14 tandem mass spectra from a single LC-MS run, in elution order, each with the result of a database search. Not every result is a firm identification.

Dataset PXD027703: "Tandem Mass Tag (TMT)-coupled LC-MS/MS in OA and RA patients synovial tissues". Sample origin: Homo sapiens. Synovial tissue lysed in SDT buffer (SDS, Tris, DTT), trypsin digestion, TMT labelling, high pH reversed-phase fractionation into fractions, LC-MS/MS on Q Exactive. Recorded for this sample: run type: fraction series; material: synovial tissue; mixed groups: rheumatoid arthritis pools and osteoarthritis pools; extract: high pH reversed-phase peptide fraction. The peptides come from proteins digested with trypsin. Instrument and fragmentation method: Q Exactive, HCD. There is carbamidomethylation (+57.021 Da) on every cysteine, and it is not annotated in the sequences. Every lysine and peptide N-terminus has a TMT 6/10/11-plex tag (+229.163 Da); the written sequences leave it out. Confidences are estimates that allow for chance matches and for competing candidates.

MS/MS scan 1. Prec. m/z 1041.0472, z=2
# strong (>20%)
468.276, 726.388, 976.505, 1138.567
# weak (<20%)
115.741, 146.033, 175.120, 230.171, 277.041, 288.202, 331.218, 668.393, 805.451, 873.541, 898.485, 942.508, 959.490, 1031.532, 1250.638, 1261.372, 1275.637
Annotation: 175.120 [y1] | 288.202 [y2] | 726.388 [y6] | 1275.637 [y11] | 331.218 [b1] | 468.276 [b2] | 668.393 [b4] | 805.451 [b5] | 942.508 [b6] | 1031.532 [prec-18(2+)] | 230.171 [tag ion]
Interpretation: THVTHHPISDHEATLR picked at isotope +1 (tentative); alternatively THVTHHPLSDHEATLR picked at isotope +1 (tentative)
The sequence fits with Ile and with Leu.
Neutral mass: 2080.080 Da (M+1 peak)

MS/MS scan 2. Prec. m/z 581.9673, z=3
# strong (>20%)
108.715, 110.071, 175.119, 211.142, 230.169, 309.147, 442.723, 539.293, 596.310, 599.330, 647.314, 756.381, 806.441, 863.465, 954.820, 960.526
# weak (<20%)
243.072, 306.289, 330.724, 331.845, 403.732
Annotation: 175.119 [y1] | 539.293 [y5] | 596.310 [y6] | 806.441 [y8] | 403.732 [y8(2+)] | 863.465 [y9] | 960.526 [y10] | 647.314 [b5] | 211.142 [int(PI)] | 110.071 [H immonium] | 230.169 [tag ion]
Interpretation: DGTSGHPGPIGPP(+15.99)GPR (doubtful)
Neutral mass: 1742.880 Da

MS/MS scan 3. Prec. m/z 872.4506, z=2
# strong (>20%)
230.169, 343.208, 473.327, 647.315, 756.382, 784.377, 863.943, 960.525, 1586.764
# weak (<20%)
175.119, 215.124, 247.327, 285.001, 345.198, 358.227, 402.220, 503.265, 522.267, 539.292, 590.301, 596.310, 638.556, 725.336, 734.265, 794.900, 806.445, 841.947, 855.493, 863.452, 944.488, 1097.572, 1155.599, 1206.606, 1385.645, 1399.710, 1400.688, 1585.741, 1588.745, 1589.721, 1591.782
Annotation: 175.119 [y1] | 539.292 [y5] | 596.310 [y6] | 806.445 [y8] | 960.525 [y10] | 1097.572 [y11] | 1399.710 [y15] | 345.198 [b1] | 402.220 [b2] | 503.265 [b3] | 590.301 [b4] | 647.315 [b5] | 784.377 [b6] | 522.267 [y5-17] | 756.382 [a6] | 863.452 [prec-18(2+)] | 863.943 [prec-17(2+)] | 230.169 [tag ion]
Interpretation: DGTSGHPGPIGPP(+15.99)GPR (leaning)
Neutral mass: 1742.887 Da

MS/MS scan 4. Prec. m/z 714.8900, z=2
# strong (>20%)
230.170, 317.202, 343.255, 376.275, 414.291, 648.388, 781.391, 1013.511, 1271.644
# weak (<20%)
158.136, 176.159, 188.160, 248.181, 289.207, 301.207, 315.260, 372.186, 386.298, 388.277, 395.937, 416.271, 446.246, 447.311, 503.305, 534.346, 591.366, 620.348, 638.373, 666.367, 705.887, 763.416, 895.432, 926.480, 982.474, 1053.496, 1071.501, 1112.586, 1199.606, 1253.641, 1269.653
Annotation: 376.275 [y1] | 447.311 [y2] | 534.346 [y3] | 591.366 [y4] | 648.388 [y5] | 763.416 [y6] | 926.480 [y7] | 1013.511 [y8] | 1112.586 [y9] | 317.202 [b1] | 416.271 [b2] | 503.305 [b3] | 666.367 [b4] | 781.391 [b5] | 895.432 [b7] | 982.474 [b8] | 1053.496 [b9] | 289.207 [a1] | 388.277 [a2] | 638.373 [a4] | 705.887 [prec-18(2+)] | 230.170 [tag ion]
Interpretation: SVSYDGGSAK (confident)
Calculated monoisotopic mass: 1427.7662 Da | Neutral mass: 1427.765 Da

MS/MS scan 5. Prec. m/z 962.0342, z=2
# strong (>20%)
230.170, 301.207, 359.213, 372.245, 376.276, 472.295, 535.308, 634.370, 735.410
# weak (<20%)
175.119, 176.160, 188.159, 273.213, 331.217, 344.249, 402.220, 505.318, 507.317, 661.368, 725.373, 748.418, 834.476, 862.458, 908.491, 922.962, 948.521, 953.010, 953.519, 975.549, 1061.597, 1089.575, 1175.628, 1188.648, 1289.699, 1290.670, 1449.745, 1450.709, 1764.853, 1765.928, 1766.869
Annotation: 376.276 [y1] | 505.318 [y2] | 735.410 [y4] | 834.476 [y5] | 948.521 [y6] | 1061.597 [y7] | 1175.628 [y8] | 301.207 [b1] | 372.245 [b2] | 535.308 [b3] | 634.370 [b4] | 748.418 [b5] | 862.458 [b6] | 975.549 [b7] | 1089.575 [b8] | 1188.648 [b9] | 1289.699 [b10] | 273.213 [a1] | 344.249 [a2] | 507.317 [a3] | 953.010 [prec-18(2+)] | 953.519 [prec-17(2+)] | 230.170 [tag ion]
Interpretation: AAYVNNLNVTEEK (confident)
Calculated monoisotopic mass: 1922.0515 Da | Neutral mass: 1922.054 Da

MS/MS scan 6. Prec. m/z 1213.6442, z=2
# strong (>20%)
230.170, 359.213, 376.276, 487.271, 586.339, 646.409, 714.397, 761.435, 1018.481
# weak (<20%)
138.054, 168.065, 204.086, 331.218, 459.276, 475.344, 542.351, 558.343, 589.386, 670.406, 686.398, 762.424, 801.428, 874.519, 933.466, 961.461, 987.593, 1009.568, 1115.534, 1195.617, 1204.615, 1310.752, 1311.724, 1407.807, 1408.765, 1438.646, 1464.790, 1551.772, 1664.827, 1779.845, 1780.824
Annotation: 376.276 [y1] | 475.344 [y2] | 589.386 [y3] | 646.409 [y4] | 761.435 [y5] | 874.519 [y6] | 1310.752 [y10] | 1407.807 [y11] | 359.213 [b1] | 487.271 [b2] | 586.339 [b3] | 714.397 [b4] | 801.428 [b5] | 961.461 [b6] | 1018.481 [b7] | 1115.534 [b8] | 1551.772 [b12] | 331.218 [a1] | 459.276 [a2] | 558.343 [a3] | 686.398 [a4] | 933.466 [a6] | 230.170 [tag ion]
Interpretation: EQVQSCGPPPELLN(+0.98)GNVK picked at isotope +1 (fairly confident)
Calculated monoisotopic mass: 2424.2725 Da | Neutral mass: 2425.274 Da (M+1 peak)

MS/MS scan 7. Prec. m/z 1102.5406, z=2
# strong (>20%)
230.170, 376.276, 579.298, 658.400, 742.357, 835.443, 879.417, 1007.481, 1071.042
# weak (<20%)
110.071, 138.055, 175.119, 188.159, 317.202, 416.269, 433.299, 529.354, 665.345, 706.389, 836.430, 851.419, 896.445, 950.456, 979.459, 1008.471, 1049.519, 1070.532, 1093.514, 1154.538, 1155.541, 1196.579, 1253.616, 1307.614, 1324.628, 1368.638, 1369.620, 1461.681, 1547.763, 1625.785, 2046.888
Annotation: 376.276 [y1] | 706.389 [y4] | 835.443 [y5] | 950.456 [y6] | 1049.519 [y7] | 1196.579 [y8] | 317.202 [b1] | 579.298 [b3] | 742.357 [b4] | 879.417 [b5] | 1007.481 [b6] | 1154.538 [b7] | 1253.616 [b8] | 1368.638 [b9] | 1307.614 [y9-17] | 851.419 [a5] | 1093.514 [prec-17(2+)] | 110.071 [H immonium] | 230.170 [tag ion] | 1155.541 [b7 M+1]
Interpretation: SFDYHQFVDETNDK picked at isotope +1 (confident)
Calculated monoisotopic mass: 2202.0635 Da | Neutral mass: 2203.067 Da (M+1 peak)

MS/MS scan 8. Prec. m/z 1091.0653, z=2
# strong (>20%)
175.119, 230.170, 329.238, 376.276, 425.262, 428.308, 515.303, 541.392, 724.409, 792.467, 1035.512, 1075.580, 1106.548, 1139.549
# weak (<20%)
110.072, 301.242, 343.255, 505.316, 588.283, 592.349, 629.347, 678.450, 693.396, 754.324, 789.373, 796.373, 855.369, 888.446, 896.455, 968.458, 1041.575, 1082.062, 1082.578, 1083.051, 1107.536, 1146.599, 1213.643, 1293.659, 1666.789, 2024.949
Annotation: 376.276 [y1] | 505.316 [y2] | 592.349 [y3] | 693.396 [y4] | 792.467 [y5] | 1075.580 [y8] | 343.255 [b1] | 515.303 [b3] | 629.347 [b4] | 789.373 [b5] | 888.446 [b6] | 1035.512 [b7] | 1106.548 [b8] | 1082.062 [prec-18(2+)] | 230.170 [tag ion]
Interpretation: LGN(+0.98)NCVFAPADVTSEK (confident)
Calculated monoisotopic mass: 2180.1189 Da | Neutral mass: 2180.116 Da

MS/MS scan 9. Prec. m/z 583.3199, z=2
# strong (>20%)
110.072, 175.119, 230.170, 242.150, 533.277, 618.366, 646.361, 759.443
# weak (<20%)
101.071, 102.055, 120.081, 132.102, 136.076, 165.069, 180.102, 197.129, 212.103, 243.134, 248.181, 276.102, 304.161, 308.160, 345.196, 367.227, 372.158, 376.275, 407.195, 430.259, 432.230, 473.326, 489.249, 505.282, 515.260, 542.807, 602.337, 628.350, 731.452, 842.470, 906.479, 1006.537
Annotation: 132.102 [y1] | 407.195 [y3] | 345.196 [b1] | 432.230 [b2] | 533.277 [b3] | 646.361 [b4] | 759.443 [b5] | 906.479 [b6] | 242.150 [y2-18] | 243.134 [y2-17] | 628.350 [b4-18] | 505.282 [a3] | 618.366 [a4] | 731.452 [a5] | 276.102 [int(M(+15.99)Q)] | 101.071 [Q immonium] | 230.170 [tag ion]
Interpretation: DSTLIM(+15.99)QL (confident)
Calculated monoisotopic mass: 1164.6263 Da | Neutral mass: 1164.625 Da

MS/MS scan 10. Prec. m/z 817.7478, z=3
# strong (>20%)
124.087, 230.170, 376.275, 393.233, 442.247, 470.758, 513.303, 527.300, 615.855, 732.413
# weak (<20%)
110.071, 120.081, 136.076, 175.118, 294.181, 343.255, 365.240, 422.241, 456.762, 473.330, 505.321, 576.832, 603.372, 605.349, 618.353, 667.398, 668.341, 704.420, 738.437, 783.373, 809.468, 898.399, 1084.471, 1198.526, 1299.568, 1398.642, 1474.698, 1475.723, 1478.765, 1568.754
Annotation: 376.275 [y1] | 505.321 [y2] | 668.341 [y3] | 783.373 [y4] | 898.399 [y5] | 1084.471 [y6] | 1198.526 [y7] | 1299.568 [y8] | 393.233 [b1] | 603.372 [b3] | 732.413 [b4] | 576.832 [b8(2+)] | 618.353 [b9-18(2+)] | 365.240 [a1] | 704.420 [a4] | 110.071 [H immonium] | 136.076 [Y immonium] | 230.170 [tag ion]
Interpretation: YPIEHGIITNWDDM(+31.99)EK (fairly confident)
Calculated monoisotopic mass: 2450.2194 Da | Neutral mass: 2450.222 Da

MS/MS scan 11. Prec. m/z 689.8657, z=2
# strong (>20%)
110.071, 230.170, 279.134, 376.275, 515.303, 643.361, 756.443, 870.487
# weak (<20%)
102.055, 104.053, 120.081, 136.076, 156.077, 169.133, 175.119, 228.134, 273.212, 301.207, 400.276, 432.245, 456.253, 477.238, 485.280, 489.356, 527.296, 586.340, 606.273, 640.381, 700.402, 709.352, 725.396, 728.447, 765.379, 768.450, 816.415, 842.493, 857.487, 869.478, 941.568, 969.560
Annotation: 279.134 [y2] | 301.207 [b1] | 400.276 [b2] | 515.303 [b3] | 586.340 [b4] | 643.361 [b5] | 756.443 [b6] | 870.487 [b7] | 969.560 [b8] | 273.212 [a1] | 728.447 [a6] | 842.493 [a7] | 941.568 [a8] | 228.134 [int(LN)] | 104.053 [M immonium] | 136.076 [Y immonium] | 230.170 [tag ion]
Interpretation: AVDAGLNVMPY (confident)
Calculated monoisotopic mass: 1377.7165 Da | Neutral mass: 1377.717 Da

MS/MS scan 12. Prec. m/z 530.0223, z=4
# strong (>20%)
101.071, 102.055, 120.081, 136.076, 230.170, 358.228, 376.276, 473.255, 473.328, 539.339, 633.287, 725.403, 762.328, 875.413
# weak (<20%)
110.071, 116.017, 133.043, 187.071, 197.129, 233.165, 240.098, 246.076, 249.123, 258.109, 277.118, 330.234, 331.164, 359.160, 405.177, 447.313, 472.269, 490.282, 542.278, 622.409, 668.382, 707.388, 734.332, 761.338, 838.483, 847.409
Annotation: 376.276 [y1] | 539.339 [y2] | 668.382 [y3] | 725.403 [y4] | 838.483 [y5] | 358.228 [b1] | 473.255 [b2] | 633.287 [b3] | 762.328 [b4] | 875.413 [b5] | 707.388 [y4-18] | 330.234 [a1] | 734.332 [a4] | 187.071 [int(GE)] | 240.098 [int(EQ-18)] | 249.123 [int(FE-28)] | 258.109 [int(EQ)] | 277.118 [int(FE)] | 405.177 [int(FEQ)] | 101.071 [Q immonium] | 102.055 [E immonium] | 120.081 [F immonium] | 133.043 [C(cam) immonium] | 136.076 [Y immonium] | 230.170 [tag ion]
Interpretation: QN(+0.98)CELFEQLGEYK (confident)
Calculated monoisotopic mass: 2116.0553 Da | Neutral mass: 2116.060 Da

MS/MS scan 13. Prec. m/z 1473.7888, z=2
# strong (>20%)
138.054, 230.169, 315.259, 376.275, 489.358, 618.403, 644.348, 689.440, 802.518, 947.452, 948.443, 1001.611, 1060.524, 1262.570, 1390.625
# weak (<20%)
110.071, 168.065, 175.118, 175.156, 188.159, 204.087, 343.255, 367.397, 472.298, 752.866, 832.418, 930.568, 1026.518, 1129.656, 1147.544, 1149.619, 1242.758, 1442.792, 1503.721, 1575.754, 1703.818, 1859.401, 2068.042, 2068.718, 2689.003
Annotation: 376.275 [y1] | 489.358 [y2] | 618.403 [y3] | 689.440 [y4] | 802.518 [y5] | 930.568 [y6] | 1001.611 [y7] | 1129.656 [y8] | 1242.758 [y9] | 343.255 [b1] | 472.298 [b2] | 644.348 [b4] | 832.418 [b6] | 947.452 [b7] | 1060.524 [b8] | 1262.570 [b10] | 1503.721 [b12] | 1703.818 [b14] | 315.259 [a1] | 230.169 [tag ion]
Interpretation: LEGDSTDLSDQIAELQAQIAELK picked at isotope +1 (confident)
Calculated monoisotopic mass: 2944.5647 Da | Neutral mass: 2945.563 Da (M+1 peak)

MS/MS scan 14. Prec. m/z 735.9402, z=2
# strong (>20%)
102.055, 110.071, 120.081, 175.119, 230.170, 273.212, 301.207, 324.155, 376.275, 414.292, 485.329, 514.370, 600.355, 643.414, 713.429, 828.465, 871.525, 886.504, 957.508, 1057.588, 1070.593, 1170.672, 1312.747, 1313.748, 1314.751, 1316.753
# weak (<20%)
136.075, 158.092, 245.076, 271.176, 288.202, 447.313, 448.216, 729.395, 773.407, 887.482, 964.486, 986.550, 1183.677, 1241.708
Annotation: 175.119 [y1] | 288.202 [y2] | 514.370 [y4] | 643.414 [y5] | 871.525 [y7] | 986.550 [y8] | 1057.588 [y9] | 1170.672 [y10] | 301.207 [b1] | 414.292 [b2] | 485.329 [b3] | 600.355 [b4] | 828.465 [b6] | 957.508 [b7] | 1070.593 [b8] | 1183.677 [b9] | 158.092 [y1-17] | 271.176 [y2-17] | 273.212 [a1] | 245.076 [int(DE)] | 102.055 [E immonium] | 230.170 [tag ion]
Interpretation: ALADLDELLIR (confident)
Calculated monoisotopic mass: 1469.8656 Da | Neutral mass: 1469.866 Da